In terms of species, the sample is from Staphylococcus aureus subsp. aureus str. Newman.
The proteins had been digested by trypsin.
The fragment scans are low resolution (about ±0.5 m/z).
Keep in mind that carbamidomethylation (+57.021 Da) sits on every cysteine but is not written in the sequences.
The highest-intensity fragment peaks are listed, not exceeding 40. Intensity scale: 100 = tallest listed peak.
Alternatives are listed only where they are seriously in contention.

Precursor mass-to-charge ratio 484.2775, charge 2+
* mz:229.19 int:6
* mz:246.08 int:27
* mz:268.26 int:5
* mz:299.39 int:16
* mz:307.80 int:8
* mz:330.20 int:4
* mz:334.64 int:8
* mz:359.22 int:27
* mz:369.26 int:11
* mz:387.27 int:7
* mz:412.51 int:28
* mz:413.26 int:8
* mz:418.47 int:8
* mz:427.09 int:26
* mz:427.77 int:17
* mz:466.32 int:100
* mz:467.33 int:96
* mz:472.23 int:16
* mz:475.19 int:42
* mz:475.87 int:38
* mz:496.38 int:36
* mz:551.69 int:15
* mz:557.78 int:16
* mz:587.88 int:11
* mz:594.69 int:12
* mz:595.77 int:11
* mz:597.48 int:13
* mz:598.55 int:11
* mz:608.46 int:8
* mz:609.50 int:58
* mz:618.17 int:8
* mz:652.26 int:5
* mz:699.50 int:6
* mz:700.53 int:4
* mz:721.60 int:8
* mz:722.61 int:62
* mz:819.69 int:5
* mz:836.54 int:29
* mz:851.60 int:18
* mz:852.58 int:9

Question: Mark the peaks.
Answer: 268.26 y2 +LK(+8) | 496.38 y4 +NN | 609.50 y5 +L | 722.61 y6 +L | 836.54 y7 +N | 246.08 b2 +MN | 359.22 b3 +L | 472.23 b4 +L | 819.69 y7-NH3 | 229.19 b2-NH3 | 475.19 precursor-H2O++

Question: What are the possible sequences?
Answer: MNLLNNLK(+8), 99%

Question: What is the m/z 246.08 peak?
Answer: The signal at m/z 246.08 corresponds to b2, namely the first 2 residues (MN), charge 1+.

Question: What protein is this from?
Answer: DNA repair protein RecN (recN, A0A0H3KCW4), residues 307 to 314.

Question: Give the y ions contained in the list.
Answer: y2, y4, y5, y6 and y7.

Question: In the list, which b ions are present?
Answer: b2, b3 and b4.